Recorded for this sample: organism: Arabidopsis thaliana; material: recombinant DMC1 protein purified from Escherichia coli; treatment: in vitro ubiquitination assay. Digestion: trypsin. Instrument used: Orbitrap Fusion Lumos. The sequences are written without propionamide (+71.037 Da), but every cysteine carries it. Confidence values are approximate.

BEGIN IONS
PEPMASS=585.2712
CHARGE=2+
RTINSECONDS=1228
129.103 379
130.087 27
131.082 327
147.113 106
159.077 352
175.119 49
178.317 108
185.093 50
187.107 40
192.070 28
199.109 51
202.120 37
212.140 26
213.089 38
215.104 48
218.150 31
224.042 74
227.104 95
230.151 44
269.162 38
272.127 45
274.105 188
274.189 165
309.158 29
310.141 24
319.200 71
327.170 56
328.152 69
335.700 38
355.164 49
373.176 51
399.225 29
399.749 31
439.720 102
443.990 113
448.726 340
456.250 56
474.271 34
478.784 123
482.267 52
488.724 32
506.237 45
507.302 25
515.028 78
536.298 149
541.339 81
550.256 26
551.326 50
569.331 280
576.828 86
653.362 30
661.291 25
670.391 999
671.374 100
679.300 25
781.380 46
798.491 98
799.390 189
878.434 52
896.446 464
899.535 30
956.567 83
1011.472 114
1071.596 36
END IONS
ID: SADPETSYTAK
Reliability: 99%
Modifications: none; Calculated monoisotopic mass: 1168.5248 Da; Share of listed intensity explained: 45%; Backbone bonds with an ion: 7 of 10
Fragment matches: 129.103 y1-H2O, 130.087 y1-NH3, 131.082 a2, 147.113 y1, 159.077 b2, 218.150 y2, 274.105 b3, 310.141 int(PET-H2O), 319.200 y3, 327.170 y6-NH3^2+, 328.152 int(PET), 439.720 y8-H2O^2+, 448.726 y8^2+, 482.267 y4, 506.237 y9^2+, 679.300 int(PETSYT), 781.380 y7-H2O, 799.390 y7, 878.434 y8-H2O, 896.446 y8, 1011.472 y9